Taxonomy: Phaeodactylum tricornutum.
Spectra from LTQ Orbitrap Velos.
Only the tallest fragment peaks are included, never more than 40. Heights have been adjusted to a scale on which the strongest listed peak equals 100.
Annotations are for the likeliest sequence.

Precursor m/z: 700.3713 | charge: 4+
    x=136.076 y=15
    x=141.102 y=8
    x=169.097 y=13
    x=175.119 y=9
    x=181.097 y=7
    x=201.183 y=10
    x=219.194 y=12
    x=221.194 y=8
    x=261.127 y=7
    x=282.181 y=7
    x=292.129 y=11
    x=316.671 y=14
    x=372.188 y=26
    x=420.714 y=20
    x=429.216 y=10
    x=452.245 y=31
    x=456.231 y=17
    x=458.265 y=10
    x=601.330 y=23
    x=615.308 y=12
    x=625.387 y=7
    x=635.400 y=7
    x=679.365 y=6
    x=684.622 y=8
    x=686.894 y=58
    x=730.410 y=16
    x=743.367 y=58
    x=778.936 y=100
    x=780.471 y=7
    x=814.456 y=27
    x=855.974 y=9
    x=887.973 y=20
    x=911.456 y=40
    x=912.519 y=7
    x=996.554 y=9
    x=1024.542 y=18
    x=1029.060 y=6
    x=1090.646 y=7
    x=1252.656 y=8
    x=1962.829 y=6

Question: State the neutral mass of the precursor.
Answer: By the relation M = (m/z − 1.00728) × 4, M is 2797.456 Da.

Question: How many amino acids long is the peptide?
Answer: It has 20 residues.

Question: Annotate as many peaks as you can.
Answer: [(175.119, "y1"), (601.330, "y5"), (1090.646, "y7"), (686.894, "y10 2+"), (458.265, "y10 3+"), (730.410, "y11 2+"), (778.936, "y12 2+"), (814.456, "y13 2+"), (887.973, "y14 2+"), (452.245, "b1"), (615.308, "b2"), (743.367, "b3"), (911.456, "b5"), (1024.542, "b6"), (855.974, "y14-CH4SO 2+"), (679.365, "b3-CH4SO"), (996.554, "a6"), (141.102, "internal-PA-CO"), (169.097, "internal-PA"), (261.127, "internal-LM[Oxidation]"), (282.181, "internal-PAL"), (292.129, "internal-YQ"), (429.216, "internal-PALM[Oxidation]"), (136.076, "imm(Y)")]

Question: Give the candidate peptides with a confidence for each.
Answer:
#1 [iTRAQ8plex]-M[Oxidation]YQPALM[Oxidation]APSPNAGK[iTRAQ8plex]PTVER [0.99]

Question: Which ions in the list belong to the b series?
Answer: b1, b2, b3, b5 and b6.

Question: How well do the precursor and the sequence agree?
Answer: The error is -5.5 ppm, given a calculated m/z of 700.3752.

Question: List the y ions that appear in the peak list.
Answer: y1, y5, y7, y10, y11, y12, y13 and y14.

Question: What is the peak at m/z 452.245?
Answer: m/z 452.245 is b1: the first residue (M), charge 1+.